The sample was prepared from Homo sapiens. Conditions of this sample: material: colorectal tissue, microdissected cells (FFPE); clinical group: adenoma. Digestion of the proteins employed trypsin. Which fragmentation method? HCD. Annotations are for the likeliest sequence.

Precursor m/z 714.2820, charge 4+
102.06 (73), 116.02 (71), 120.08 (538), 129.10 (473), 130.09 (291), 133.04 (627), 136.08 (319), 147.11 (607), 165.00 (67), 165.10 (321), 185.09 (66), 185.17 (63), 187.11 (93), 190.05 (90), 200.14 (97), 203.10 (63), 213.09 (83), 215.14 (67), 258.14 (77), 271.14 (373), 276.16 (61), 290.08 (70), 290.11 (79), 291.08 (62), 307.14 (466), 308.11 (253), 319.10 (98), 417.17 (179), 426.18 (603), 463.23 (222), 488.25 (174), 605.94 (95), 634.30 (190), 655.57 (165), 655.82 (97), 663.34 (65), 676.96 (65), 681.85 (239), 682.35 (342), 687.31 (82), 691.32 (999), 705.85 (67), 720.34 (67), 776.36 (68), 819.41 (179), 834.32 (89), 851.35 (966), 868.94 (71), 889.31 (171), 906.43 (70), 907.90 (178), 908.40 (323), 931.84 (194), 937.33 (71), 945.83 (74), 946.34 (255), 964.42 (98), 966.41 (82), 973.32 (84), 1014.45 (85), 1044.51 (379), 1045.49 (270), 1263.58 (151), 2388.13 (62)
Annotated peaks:
- Imm-E, 102.06
- Imm-F, 120.08
- y1-H2O, 129.10
- y1-NH3, 130.09
- Imm-C(cam), 133.04
- y1, 147.11
- internal NGV, 271.14
- internal C[Carbamidomethyl]E, 290.08
- y2-NH3, 290.11
- y2, 307.14
- b2, 308.11
- y8^2, 426.18
- y4, 463.23
- y6, 634.30
- y18^3, 676.96
- y7, 691.32
- y8-NH3, 834.32
- y8, 851.35
- b14^2, 889.31
- b15-NH3^2, 937.33
- y9, 964.42
- b7, 973.32
Best candidate: FC[Carbamidomethyl]EC[Carbamidomethyl]DNFNC[Carbamidomethyl]DRSN[Deamidated]GLIC[Carbamidomethyl]GGNGVC[Carbamidomethyl]K - possible / FC[Carbamidomethyl]EC[Carbamidomethyl]DN[Deamidated]FNC[Carbamidomethyl]DRSNGLIC[Carbamidomethyl]GGNGVC[Carbamidomethyl]K - unlikely / FC[Carbamidomethyl]EC[Carbamidomethyl]DNFN[Deamidated]C[Carbamidomethyl]DRSNGLIC[Carbamidomethyl]GGNGVC[Carbamidomethyl]K - unlikely
Protein match: Integrin beta-1 (ITGB1, P05556); Residues: 552-575; Neutral mass: 2853.099 Da